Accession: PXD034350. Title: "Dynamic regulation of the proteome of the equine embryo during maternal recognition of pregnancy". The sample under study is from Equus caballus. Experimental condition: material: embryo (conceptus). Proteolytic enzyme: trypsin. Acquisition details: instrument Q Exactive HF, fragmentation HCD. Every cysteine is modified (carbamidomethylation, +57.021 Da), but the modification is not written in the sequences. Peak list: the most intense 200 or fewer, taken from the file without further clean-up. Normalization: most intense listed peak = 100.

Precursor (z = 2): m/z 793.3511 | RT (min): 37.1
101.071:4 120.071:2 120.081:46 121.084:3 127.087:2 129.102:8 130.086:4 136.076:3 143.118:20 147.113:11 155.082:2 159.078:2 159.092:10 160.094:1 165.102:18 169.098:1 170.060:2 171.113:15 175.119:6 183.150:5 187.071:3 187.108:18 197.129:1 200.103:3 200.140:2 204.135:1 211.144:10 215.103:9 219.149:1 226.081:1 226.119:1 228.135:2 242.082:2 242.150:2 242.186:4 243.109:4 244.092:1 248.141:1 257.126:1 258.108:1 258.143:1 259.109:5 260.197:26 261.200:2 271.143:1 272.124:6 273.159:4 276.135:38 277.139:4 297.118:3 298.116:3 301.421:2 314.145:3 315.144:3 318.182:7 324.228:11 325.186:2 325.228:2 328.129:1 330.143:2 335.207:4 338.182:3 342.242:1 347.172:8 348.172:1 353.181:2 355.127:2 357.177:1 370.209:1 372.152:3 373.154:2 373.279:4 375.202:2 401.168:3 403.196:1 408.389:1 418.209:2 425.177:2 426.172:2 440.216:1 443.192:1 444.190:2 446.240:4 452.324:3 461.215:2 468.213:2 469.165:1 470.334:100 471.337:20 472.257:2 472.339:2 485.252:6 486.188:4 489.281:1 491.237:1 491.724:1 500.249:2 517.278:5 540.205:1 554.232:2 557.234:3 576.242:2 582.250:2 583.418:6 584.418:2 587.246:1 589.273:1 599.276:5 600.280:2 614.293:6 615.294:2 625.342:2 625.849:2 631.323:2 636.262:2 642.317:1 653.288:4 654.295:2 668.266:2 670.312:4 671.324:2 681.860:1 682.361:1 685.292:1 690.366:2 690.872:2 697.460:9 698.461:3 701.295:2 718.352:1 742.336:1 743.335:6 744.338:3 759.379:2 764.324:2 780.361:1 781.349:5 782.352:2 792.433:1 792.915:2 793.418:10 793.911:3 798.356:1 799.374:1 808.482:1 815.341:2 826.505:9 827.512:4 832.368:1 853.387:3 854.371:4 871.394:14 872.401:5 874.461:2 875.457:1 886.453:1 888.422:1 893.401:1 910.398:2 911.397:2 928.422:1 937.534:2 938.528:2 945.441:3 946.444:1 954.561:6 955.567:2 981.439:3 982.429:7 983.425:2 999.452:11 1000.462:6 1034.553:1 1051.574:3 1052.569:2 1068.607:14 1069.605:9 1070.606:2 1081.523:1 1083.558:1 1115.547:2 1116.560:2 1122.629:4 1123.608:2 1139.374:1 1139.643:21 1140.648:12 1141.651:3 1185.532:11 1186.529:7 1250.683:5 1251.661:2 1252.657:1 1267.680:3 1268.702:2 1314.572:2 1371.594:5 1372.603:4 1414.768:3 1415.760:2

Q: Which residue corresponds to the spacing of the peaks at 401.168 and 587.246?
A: The gap comes to 186.078. The residue that fits is tryptophan (W), residue mass 186.079.

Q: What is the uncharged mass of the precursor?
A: By the relation M = (m/z − 1.00728) × 2, M is 1584.688 Da.

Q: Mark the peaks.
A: y1 (175.12), y2 (338.18), y3 (485.25), y4 (614.29), y5 (743.34), y6 (871.39), y7 (999.45), y8 (1185.53), y9 (1314.57), y10 (1371.59), b2 (215.10), b3 (272.12), b4 (401.17), b5 (587.25), y6-H2O (853.39), y6-NH3 (854.37), y7-H2O (981.44), y7-NH3 (982.43), a2 (187.11), internal GEW (373.15), internal EWQ (444.19), Imm-Q (101.07), Imm-F (120.08), Imm-Y (136.08), Imm-W (159.09), Imm-F iso1 (121.08), Imm-W iso1 (160.09), y4 iso1 (615.29), y5 iso1 (744.34), y6 iso1 (872.40), y7-NH3 iso1 (983.43), y7 iso1 (1000.46), y8 iso1 (1186.53), y10 iso1 (1372.60)

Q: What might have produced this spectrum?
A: DVGEWQQEEFYR
Confidence in the match: 99%

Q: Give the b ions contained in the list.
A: b2, b3, b4 and b5.

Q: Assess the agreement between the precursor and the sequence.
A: The error is +2.0 ppm, given a calculated m/z of 793.3495.